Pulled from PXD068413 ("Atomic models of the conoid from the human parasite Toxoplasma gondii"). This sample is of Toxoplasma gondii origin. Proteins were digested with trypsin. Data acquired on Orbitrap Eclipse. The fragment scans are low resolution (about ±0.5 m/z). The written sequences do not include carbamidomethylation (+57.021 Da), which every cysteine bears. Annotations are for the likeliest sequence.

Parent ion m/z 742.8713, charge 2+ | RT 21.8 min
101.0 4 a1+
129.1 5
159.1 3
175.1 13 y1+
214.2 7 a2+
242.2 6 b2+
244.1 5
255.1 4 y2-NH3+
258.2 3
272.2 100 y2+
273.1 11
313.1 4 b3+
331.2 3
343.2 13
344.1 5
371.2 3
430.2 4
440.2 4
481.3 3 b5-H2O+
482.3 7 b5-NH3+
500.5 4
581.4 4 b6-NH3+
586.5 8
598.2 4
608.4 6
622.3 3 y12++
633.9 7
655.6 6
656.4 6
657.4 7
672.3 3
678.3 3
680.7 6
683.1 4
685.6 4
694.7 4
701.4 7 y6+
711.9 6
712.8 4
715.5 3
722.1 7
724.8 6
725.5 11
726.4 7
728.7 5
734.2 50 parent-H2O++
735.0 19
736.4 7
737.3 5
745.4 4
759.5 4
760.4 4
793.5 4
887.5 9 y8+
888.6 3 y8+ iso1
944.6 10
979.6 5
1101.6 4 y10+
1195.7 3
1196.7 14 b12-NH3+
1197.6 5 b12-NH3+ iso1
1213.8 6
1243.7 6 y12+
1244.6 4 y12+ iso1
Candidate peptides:
  QLAADVADGEKDPR (prob. 99%)
PTMs: none | Monoisotopic mass: 1483.7267 Da | Measured neutral mass: 1483.728 Da | Residues the ladder does not order: Q1-L2, D5-V6, A7-D8, G9-D12